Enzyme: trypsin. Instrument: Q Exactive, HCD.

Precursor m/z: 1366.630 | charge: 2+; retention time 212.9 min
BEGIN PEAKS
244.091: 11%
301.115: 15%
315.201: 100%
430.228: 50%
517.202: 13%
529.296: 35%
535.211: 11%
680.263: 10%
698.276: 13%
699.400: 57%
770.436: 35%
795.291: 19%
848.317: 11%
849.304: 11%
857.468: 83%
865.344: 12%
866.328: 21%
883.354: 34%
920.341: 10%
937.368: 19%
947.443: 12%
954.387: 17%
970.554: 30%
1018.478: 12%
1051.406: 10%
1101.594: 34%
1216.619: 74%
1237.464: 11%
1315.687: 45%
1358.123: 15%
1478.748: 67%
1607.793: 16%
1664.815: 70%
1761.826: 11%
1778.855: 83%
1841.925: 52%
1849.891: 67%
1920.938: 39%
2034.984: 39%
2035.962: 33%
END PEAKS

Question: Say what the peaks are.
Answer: 315.201 (y3 +PAK) | 430.228 (y4 +D) | 529.296 (y5 +V) | 699.400 (y7 +GI) | 770.436 (y8 +A) | 857.468 (y9 +S) | 970.554 (y10 +L) | 1101.594 (y11 +M) | 1216.619 (y12 +D) | 1315.687 (y13 +V) | 1478.748 (y14 +Y) | 1607.793 (y15 +E) | 1664.815 (y16 +G) | 1778.855 (y17 +N) | 1849.891 (y18 +A) | 1920.938 (y19 +A) | 2034.984 (y20 +N) | 535.211 (b5) | 698.276 (b6 +Y) | 883.354 (b8 +NA) | 954.387 (b9 +A) | 1761.826 (y17-NH3) | 517.202 (b5-H2O) | 680.263 (b6-H2O) | 795.291 (b7-NH3) | 865.344 (b8-H2O) | 866.328 (b8-NH3) | 937.368 (b9-NH3) | 1051.406 (b10-NH3) | 1237.464 (b12-NH3) | 244.091 (internal-NE) | 301.115 (internal-NEG)

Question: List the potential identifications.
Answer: {"SFNEGYNAANGEYVDMLSAGIVDPAK": 0.99}

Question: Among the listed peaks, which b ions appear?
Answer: b5, b6, b8 and b9.

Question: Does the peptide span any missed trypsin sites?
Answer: The peptide contains none.

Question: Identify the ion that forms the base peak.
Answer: The ion at m/z 315.201 is y3, corresponding to the last 3 residues (PAK), charge 1+.